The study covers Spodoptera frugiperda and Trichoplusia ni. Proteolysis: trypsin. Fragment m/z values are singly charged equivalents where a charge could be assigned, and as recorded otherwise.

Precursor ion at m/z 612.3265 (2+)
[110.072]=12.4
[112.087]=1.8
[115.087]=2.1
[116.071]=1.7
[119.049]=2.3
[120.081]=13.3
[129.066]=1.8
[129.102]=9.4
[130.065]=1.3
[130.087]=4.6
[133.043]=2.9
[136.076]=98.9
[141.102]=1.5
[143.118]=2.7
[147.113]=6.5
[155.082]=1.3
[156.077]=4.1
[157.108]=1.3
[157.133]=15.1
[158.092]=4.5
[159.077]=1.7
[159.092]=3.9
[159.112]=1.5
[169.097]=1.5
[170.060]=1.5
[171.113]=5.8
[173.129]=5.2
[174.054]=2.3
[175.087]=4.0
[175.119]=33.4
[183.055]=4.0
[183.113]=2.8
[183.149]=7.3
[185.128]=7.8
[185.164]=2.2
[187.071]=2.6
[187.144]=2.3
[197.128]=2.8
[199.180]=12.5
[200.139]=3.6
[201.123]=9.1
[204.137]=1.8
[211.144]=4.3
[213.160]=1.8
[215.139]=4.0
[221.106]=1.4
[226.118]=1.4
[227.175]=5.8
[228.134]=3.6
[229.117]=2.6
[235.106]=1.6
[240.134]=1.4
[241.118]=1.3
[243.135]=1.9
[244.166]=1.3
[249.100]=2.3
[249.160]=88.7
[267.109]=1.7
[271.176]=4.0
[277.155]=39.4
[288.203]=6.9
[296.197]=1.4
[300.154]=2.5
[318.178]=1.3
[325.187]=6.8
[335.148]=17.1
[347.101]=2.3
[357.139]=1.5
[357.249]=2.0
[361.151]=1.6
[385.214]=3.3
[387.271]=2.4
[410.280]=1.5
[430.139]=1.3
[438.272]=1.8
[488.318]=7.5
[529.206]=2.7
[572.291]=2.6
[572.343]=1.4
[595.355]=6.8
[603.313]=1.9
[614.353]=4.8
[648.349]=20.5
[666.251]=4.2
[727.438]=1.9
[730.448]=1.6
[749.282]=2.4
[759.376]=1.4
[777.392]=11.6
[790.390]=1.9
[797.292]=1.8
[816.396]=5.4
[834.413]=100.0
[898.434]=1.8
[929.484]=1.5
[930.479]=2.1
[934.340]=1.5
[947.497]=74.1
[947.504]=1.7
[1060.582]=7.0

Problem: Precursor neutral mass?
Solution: Subtract 1.00728 from the m/z and multiply the result by 2: 1222.638 Da.

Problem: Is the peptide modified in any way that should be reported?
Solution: Yes. Mods: carbamidomethylation on C6.

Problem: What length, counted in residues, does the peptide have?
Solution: Residues: 10.

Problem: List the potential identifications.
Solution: YLIGEC(cam)TVLR [high]

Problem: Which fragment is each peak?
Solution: Imm-R-NH3 = 112.09, Imm-C(cam) = 133.04, Imm-Y = 136.08, int IG-CO = 143.12, y1-H2O = 157.11, y1-NH3 = 158.09, int GE-CO = 159.08, int IG = 171.11, int TV-CO = 173.13, y1 = 175.12, int TV-H2O = 183.11, int VL-CO = 185.16, int GE = 187.07, int LI-CO = 199.18, int TV = 201.12, int VL = 213.16, int LI = 227.18, a2 = 249.16, y2-NH3 = 271.18, b2 = 277.16, y2 = 288.20, int IGE = 300.15, int GEC(cam) = 347.10, int C(cam)TV = 361.15, y3 = 387.27, y4 = 488.32, y5 = 648.35, y6-H2O = 759.38, y6 = 777.39, y7-H2O = 816.40, y7 = 834.41, y8-H2O = 929.48, y8-NH3 = 930.48, y8 = 947.50, y9 = 1060.58

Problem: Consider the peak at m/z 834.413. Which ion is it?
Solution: What appears at m/z 834.413 is y7, namely the last 7 residues (GECTVLR), charge 1+.